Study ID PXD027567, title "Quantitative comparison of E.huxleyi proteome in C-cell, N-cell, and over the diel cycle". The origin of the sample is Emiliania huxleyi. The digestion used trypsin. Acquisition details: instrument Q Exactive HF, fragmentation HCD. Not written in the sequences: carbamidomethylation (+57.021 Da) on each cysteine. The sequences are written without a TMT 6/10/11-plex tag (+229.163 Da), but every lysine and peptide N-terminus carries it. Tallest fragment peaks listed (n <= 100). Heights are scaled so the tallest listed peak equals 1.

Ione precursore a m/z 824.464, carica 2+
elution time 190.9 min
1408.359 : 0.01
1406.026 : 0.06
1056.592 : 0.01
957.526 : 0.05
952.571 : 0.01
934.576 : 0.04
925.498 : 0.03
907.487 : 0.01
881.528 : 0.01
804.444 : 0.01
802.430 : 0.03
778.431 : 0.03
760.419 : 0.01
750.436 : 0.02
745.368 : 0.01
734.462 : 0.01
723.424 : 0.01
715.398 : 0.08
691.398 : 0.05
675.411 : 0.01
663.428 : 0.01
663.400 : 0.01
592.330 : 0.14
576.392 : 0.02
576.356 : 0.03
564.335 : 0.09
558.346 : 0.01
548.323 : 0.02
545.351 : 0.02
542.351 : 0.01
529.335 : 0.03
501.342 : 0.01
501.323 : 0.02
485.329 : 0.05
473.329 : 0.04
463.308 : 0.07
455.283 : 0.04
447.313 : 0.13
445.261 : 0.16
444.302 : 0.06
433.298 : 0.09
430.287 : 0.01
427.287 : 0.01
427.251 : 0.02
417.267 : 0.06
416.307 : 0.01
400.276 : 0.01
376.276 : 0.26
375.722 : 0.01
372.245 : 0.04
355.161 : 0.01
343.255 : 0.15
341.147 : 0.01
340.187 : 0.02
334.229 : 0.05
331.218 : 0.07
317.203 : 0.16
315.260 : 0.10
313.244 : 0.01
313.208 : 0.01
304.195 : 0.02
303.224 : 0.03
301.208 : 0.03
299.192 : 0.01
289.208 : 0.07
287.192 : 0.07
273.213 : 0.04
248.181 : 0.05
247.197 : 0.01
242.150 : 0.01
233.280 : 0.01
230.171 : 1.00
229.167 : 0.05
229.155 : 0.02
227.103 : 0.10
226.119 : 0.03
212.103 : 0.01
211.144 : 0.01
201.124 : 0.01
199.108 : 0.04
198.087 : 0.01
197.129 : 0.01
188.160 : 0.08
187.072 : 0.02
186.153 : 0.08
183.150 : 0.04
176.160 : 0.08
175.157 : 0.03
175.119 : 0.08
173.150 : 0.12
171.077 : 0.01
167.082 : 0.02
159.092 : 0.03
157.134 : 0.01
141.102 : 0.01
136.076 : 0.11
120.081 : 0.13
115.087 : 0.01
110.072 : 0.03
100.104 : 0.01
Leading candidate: SQFVSFFEAK, 99%
Calculated mass: 1646.9074 Da; Intensity explained: 49%; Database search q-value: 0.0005; Measured neutral mass: 1646.913 Da; Order taken from the database: none
Assignments: 120.081 imm. F, 230.171 intact tag, 289.208 a1+, 317.203 b1+, 376.276 y1+, 417.267 a2+, 427.251 b2-H2O+, 430.287 y2-NH3+, 445.261 b2+, 447.313 y2+, 558.346 y3-H2O+, 564.335 a3+, 576.356 y3+, 592.330 b3+, 663.400 a4+, 691.398 b4+, 723.424 y4+, 750.436 a5+, 760.419 b5-H2O+, 778.431 b5+, 907.487 b6-H2O+, 925.498 b6+, 957.526 y6+, 1056.592 y7+
Probably co-isolated: LWADSIASISK/2 at m/z 824.99, with 463.308 y2+, 529.335 b2+, 576.392 y3+, 663.428 y4+, 715.398 b4+, 734.462 y5+, 802.430 b5+, 934.576 y7+